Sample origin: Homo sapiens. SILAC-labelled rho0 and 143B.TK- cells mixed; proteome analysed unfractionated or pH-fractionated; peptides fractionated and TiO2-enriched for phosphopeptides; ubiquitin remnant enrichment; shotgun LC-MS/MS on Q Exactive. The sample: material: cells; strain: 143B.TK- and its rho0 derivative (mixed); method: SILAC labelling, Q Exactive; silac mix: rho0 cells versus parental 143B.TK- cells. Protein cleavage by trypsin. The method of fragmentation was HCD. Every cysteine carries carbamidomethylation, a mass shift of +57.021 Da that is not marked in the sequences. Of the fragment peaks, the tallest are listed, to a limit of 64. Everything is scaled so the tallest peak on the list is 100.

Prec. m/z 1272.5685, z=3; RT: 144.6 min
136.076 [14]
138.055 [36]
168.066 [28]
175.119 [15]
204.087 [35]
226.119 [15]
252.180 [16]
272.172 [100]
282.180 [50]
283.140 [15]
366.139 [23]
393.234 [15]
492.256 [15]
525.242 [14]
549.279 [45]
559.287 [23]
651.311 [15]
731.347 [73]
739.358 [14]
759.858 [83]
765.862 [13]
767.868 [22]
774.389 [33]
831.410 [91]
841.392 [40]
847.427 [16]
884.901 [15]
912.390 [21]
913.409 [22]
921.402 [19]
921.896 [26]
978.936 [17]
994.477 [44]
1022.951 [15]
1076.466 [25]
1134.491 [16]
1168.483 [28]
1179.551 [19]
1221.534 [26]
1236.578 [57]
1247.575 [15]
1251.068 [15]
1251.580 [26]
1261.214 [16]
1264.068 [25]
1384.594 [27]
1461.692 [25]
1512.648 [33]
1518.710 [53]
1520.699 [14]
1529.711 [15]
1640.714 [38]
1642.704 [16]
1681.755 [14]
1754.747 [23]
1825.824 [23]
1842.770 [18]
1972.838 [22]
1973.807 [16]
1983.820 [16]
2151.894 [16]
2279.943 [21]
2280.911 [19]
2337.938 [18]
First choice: QPSGGQIHTGMGSYQQNSMGSYGPQGGQYGPQGGYPR via the M+1 peak
Match probability: 85%
Intensity explained: 62%
Bond coverage: 16 of 36
From protein: AT-rich interactive domain-containing protein 1A (ARID1A, O14497)
Residues: 775-811
Precursor neutral mass: 3814.684 Da (M+1 peak)
Peak identities:
Imm-Y 136.076
y1 175.119
b2 226.119
y2 272.172
int GPQ 283.140
y4 492.256
y5 549.279
b7-NH3 651.311
y14 2+ 731.347
y15 2+ 759.858
y7 774.389
y8 831.410
y16 2+ 841.392
y17 2+ 884.901
y18 2+ 913.409
b18-NH3 2+ 921.402
b18-NH3 2+ isotope 921.896
y19 2+ 978.936
y9 994.477
b12-NH3 1134.491
y11 1179.551
b13-NH3 1221.534
y12 1236.578
b14-NH3 1384.594
y14 1461.692
b15-NH3 1512.648
y15 1518.710
b16-NH3 1640.714
b17-NH3 1754.747
y18 1825.824
b19-NH3 1972.838
b22-NH3 2279.943